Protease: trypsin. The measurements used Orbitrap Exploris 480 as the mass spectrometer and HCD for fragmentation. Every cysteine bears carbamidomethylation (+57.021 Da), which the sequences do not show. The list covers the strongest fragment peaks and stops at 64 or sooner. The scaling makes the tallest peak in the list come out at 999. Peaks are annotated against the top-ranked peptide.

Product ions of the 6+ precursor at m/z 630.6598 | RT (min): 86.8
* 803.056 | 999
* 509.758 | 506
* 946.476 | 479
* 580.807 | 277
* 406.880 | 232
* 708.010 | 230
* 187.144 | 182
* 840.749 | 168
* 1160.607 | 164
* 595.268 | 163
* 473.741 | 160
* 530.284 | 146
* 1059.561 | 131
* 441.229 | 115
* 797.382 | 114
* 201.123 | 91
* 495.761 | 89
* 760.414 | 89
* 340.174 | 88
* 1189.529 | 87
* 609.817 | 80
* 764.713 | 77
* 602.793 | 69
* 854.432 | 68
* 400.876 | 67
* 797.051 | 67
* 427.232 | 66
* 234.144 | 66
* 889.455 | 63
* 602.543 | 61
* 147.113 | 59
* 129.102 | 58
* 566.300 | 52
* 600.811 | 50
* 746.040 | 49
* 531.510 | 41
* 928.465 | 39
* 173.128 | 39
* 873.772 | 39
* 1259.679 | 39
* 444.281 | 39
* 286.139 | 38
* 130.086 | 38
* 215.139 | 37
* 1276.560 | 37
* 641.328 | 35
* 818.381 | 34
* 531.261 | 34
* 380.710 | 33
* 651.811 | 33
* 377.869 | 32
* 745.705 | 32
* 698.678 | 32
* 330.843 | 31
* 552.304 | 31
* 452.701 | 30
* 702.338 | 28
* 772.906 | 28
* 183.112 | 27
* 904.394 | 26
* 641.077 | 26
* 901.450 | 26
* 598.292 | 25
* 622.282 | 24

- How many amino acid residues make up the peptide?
  It has 32 residues.

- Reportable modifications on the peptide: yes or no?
  No modifications to list.

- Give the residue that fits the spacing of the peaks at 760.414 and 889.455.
  Between the peaks lies a gap of 129.041, matching glutamate (E), for which the residue mass is 129.043.

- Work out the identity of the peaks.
  y1 at 147.113, y2 at 234.144, y4 at 444.281, y6 at 760.414, y6^2 at 380.710, y7 at 889.455, y8 at 946.476, y8^2 at 473.741, y9 at 1059.561, y9^2 at 530.284, y10 at 1160.607, y10^2 at 580.807, y11 at 1259.679, y14^2 at 772.906, y22^3 at 854.432, b7^2 at 441.229, b8^2 at 509.758, b8^3 at 340.174, b9^2 at 566.300, b9^3 at 377.869, b10^2 at 609.817, b10^3 at 406.880, b17^3 at 708.010, b18^3 at 745.705, b19^3 at 764.713, b20^3 at 803.056, b21^3 at 840.749, b22^3 at 873.772, y1-H2O at 129.102, y1-NH3 at 130.086, y8-H2O at 928.465, b10-H2O^2 at 600.811, internal LS-CO at 173.128, internal LS-H2O at 183.112, internal TI-CO at 187.144, internal LS at 201.123, internal TI at 215.139, internal LGD at 286.139, b18^3 M+1 at 746.040

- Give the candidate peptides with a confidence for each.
  1) RHRNMSVHLSPCFRDVELGDIVTIGECRPLSK (99%)

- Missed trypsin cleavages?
  3, namely after R1, R3 and R14.